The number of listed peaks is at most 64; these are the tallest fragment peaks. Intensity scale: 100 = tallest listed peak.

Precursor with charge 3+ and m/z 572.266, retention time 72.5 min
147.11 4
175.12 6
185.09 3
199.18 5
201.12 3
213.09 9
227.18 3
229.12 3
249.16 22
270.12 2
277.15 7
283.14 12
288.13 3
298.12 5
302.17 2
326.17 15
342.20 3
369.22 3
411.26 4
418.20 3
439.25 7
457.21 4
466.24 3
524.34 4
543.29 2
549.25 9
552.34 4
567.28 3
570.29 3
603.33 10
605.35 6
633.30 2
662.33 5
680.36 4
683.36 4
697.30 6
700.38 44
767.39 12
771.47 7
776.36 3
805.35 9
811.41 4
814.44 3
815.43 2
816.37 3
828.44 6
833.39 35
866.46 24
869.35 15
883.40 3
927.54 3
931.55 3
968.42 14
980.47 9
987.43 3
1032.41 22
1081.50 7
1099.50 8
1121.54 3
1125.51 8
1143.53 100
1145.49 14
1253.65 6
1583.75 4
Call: MPDLILYGDC(+57.02)DM(+15.99)KK
Match confidence: 0.90
Other candidates: none
Calculated mass: 1713.7776 Da | Explained intensity: 20% | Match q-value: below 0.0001 | Observed mass: 1713.776 Da
Annotated peaks: 147.11 (y1); 457.21 (b4); 570.29 (b5); 633.30 (y5-CH4SO); 697.30 (y5); 805.35 (y7-CH4SO); 828.44 (b7-H2O); 869.35 (y7); 968.42 (y8-CH4SO); 1032.41 (y8); 1081.50 (y9-CH4SO); 1145.49 (y9); 1583.75 (y13)
Probably mixed in: YFGNLMDAGR, 2+, precursor 572.27. Ions: 175.12 (y1); 418.20 (y4); 549.25 (y5); 662.33 (y6); 833.39 (y8); 980.47 (y9)

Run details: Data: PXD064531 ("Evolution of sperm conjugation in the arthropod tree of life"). Conditions of this sample: organism: Cuerna striata; material: spermatostyles (pooled from several males); extract: SDS-PAGE gel slice, in-gel tryptic digest; fraction: gel slice 2. The proteins were cleaved with trypsin. Analysis was carried out on Orbitrap Fusion Lumos.